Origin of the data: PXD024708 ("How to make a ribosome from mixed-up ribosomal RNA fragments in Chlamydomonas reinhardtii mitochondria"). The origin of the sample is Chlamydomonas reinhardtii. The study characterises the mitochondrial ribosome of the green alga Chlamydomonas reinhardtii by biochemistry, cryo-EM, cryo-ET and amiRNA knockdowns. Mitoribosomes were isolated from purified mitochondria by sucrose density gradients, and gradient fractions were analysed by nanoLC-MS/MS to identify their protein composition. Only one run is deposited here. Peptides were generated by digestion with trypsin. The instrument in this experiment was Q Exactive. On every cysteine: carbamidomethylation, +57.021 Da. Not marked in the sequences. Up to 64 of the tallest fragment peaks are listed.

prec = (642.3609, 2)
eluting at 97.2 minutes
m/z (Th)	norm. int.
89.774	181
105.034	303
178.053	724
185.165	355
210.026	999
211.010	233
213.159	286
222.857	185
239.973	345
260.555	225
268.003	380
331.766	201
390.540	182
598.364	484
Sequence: LVMQVDPNLVR - possible, 60%
Measured neutral mass: 1282.707 Da
Assigned peaks: 185.165 (a2) | 213.159 (b2) | 598.364 (y5)